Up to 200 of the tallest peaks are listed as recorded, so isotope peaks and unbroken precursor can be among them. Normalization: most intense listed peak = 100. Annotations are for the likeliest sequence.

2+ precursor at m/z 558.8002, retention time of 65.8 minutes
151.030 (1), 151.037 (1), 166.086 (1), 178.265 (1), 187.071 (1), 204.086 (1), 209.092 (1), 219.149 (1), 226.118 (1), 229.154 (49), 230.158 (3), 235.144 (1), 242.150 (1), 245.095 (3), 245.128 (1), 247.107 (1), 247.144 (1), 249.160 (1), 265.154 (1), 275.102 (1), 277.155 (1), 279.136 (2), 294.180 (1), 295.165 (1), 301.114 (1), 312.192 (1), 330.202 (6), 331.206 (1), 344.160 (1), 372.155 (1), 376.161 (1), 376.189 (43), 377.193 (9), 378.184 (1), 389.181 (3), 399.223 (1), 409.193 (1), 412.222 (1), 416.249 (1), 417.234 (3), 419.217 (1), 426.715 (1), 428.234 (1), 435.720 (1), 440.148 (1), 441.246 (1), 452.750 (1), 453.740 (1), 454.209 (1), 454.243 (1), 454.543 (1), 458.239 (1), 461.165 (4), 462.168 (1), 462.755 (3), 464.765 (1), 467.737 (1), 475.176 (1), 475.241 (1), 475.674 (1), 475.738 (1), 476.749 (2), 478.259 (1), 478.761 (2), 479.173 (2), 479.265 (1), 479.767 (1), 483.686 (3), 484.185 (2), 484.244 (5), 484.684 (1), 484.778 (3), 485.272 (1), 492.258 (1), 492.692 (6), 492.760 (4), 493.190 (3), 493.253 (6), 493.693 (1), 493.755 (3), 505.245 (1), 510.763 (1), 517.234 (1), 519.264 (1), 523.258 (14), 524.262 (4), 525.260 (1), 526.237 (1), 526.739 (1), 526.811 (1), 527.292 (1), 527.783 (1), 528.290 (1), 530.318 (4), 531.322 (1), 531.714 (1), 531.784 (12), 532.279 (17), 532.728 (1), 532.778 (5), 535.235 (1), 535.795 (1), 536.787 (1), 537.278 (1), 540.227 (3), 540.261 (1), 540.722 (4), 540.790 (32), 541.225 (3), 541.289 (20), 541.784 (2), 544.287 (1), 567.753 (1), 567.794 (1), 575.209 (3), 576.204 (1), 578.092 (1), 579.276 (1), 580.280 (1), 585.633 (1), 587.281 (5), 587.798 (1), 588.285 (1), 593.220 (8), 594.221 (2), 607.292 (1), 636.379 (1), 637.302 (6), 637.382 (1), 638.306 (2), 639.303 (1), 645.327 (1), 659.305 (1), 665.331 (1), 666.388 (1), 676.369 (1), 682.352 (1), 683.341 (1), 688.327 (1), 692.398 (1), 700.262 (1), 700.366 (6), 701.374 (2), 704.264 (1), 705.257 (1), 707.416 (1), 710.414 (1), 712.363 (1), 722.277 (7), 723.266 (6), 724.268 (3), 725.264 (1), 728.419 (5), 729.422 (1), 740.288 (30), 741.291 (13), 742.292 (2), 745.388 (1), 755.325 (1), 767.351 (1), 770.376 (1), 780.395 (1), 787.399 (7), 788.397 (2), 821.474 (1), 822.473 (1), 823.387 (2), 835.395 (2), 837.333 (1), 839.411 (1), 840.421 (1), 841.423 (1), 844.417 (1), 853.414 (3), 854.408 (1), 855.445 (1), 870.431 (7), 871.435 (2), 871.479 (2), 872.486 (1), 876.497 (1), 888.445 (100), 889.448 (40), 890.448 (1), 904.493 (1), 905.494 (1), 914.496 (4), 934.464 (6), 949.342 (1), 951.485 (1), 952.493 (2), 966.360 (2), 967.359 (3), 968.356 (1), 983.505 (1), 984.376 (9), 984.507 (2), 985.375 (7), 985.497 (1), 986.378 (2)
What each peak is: 229.154 y2, 330.202 y3, 417.234 y4, 530.318 y5, 728.419 y7, 226.118 b2, 389.181 b3, 587.281 b5, 700.366 b6, 787.399 b7, 888.445 b8, 985.497 b9, 312.192 y3-18, 399.223 y4-18, 710.414 y7-18, 209.092 b2-17, 372.155 b3-17, 682.352 b6-18, 683.341 b6-17, 770.376 b7-17, 870.431 b8-18, 230.158 y2 13C, 331.206 y3 13C, 531.322 y5 13C, 588.285 b5 13C, 701.374 b6 13C, 729.422 y7 13C, 788.397 b7 13C, 871.435 b8-18 13C, 889.448 b8 13C, 890.448 b8 13C2
Suggested sequence: QPYPTLSTPL
Chance of being right: 99%
Modifications: none; Molecular formula: C52H81N11O16; Precursor error: -0.4 ppm; Explained intensity: 37%; Bonds covered: 7 of 9; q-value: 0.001; Measured neutral mass: 1115.586 Da; Order not shown by the fragments: Q1-P2, P4-T5
Probably mixed in: EYGENFPM(ox)L, 2+, precursor 558.24. Ions: 279.136 y2, 376.189 y3, 479.173 b4, 523.258 y4, 593.220 b5, 637.302 y5, 740.288 b6, 984.376 b8

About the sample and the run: Sample from Homo sapiens. Experimental condition: extract: HLA ligand immunoaffinity purification; method: Orbitrap Fusion Lumos DDA. Enzyme: none (no digestion step). The experiment used CID for fragmentation.